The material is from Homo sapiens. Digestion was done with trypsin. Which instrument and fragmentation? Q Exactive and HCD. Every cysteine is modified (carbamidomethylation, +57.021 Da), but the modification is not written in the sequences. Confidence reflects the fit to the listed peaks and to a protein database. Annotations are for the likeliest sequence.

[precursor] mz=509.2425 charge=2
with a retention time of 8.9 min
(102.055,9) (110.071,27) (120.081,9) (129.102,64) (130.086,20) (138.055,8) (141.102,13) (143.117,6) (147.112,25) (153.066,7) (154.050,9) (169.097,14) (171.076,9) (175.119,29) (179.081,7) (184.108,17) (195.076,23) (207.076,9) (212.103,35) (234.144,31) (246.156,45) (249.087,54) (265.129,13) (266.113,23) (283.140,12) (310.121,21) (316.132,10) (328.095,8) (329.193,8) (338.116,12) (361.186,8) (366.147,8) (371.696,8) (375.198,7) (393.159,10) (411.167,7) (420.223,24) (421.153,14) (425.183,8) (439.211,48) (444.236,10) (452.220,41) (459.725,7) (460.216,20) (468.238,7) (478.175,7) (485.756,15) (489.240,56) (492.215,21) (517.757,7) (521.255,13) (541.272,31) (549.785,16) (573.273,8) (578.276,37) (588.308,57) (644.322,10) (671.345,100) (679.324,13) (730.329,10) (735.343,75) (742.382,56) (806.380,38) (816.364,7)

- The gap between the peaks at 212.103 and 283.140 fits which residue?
  That is a gap of 71.037, so it matches alanine (A) (residue mass 71.037).

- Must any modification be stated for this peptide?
  Yes, oxidation on M4.

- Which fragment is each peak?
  {"y1": 175.12, "y2": 246.16, "y3": 375.20, "y4": 489.24, "y5": 588.31, "y6": 735.34, "y7": 806.38, "y8++": 452.22, "b2": 212.10, "b3": 283.14, "y6-CH4SO": 671.35, "y7-CH4SO": 742.38, "y8-CH4SO++": 420.22, "b2-NH3": 195.08, "b3-H2O": 265.13, "b3-NH3": 266.11, "a2": 184.11, "internal PAM(ox)": 316.13, "imm. E": 102.06}

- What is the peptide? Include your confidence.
  NPAM(ox)VNEAR
Assignment confidence: very strong, 99%
Other contenders: n/a

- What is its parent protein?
  Isoform 2 of Methylenetetrahydrofolate reductase (NADPH) (MTHFR, P42898-2), residues 39 to 47.

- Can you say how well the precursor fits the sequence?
  m/z (calc) = 509.2427; error = -0.5 ppm.